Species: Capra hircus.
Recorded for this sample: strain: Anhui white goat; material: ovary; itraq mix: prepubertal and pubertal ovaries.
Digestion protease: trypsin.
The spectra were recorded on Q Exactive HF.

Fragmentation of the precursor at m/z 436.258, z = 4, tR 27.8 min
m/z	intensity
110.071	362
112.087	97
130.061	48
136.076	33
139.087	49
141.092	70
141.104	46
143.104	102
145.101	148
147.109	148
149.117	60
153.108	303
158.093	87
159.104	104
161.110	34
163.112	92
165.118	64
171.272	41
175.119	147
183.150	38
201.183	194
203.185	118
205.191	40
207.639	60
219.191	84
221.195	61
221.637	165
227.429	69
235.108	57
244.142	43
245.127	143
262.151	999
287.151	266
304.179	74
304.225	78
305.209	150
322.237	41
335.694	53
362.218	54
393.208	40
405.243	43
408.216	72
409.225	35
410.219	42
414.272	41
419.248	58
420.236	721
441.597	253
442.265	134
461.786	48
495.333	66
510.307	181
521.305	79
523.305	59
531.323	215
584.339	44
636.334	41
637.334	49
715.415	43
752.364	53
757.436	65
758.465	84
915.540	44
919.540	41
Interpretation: [+304.2054]-DFRPLK[+304.2054]DSR (prob. 0.99)
Chemical formula: C63[13C]14H128N22[15N]2O21
Intensity explained: 40%
Backbone bonds with an ion: 6 of 8
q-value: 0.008
Observed mass: 1741.003 Da
Explained peaks: immonium R-NH3 112.087; y1-NH3 158.093; y1 175.119; y2-H2O 244.142; y2-NH3 245.127; y2 262.151; y4²⁺ 405.243; b1 420.236; y8³⁺ 441.597; y5²⁺ 461.786; y6²⁺ 510.307; b8³⁺ 523.305; PLK[+304.2054]D internal 758.465; b5-H2O 915.540